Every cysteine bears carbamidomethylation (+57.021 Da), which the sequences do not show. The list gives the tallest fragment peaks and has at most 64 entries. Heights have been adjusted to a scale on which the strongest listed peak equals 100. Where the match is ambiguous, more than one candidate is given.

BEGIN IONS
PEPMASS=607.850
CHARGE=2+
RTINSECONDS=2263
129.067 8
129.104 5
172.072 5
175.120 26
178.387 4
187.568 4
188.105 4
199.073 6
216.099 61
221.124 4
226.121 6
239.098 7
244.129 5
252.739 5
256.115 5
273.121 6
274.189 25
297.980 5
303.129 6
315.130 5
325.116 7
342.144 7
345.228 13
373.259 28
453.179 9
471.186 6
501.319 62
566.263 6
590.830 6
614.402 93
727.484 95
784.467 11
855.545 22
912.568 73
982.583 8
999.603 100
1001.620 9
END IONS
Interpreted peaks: {"y1": 175.120, "y2": 274.189, "y3": 373.259, "y4": 501.319, "y5": 614.402, "y6": 727.484, "y7": 855.545, "y8": 912.568, "y9": 999.603, "b2": 216.099, "b3": 303.129, "y9-NH3": 982.583, "b2-NH3": 199.073, "b4-H2O": 342.144, "b5-NH3": 471.186, "a2": 188.105, "int SGQ": 273.121}
Peptide: TNSGQLLQVVR (confidence 0.99)
Calculated mass: 1213.6779 Da
Explained intensity: 83%
Source protein: Transcription initiation factor IIA subunit 1 (GTF2A1, P52655)
Precursor neutral mass: 1213.685 Da
Residues the ladder does not order: T1-N2

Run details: In terms of species, the sample is from Homo sapiens. Fragmentation mode: HCD.